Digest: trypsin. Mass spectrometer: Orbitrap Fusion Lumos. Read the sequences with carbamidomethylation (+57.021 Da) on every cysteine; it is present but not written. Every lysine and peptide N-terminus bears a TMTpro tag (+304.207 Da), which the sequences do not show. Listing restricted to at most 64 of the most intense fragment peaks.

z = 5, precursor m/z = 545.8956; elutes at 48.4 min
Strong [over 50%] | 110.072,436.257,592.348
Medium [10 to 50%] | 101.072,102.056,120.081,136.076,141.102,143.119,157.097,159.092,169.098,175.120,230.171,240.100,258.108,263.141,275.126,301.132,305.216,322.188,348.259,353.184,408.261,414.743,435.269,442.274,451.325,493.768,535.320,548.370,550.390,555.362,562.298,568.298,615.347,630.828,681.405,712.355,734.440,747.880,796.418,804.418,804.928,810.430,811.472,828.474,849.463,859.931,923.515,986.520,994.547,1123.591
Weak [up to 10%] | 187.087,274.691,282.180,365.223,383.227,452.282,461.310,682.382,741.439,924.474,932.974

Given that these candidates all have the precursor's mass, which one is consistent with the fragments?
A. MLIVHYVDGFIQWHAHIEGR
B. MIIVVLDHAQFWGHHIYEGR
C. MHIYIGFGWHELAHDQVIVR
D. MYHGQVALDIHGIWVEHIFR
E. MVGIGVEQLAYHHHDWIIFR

Which one? E, MVGIGVEQLAYHHHDWIIFR.

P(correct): 0.99
Assigned peaks: [(101.072, "Imm-Q"), (102.056, "Imm-E"), (110.072, "Imm-H"), (120.081, "Imm-F"), (136.076, "Imm-Y"), (157.097, "int(VG)"), (159.092, "Imm-W"), (175.120, "y1"), (240.100, "int(EQ-H2O)"), (258.108, "int(EQ)"), (275.126, "int(HH)"), (301.132, "int(YH)"), (305.216, "whole tag"), (322.188, "y2"), (408.261, "a1"), (435.269, "y3"), (436.257, "b1"), (493.768, "y7++"), (535.320, "b2"), (562.298, "y8++"), (592.348, "b3"), (630.828, "y9++"), (712.355, "y10++"), (734.440, "y5"), (747.880, "y11++"), (804.418, "y12++"), (849.463, "y6"), (859.931, "y13-NH3++"), (932.974, "y14++"), (986.520, "y7"), (1123.591, "y8")]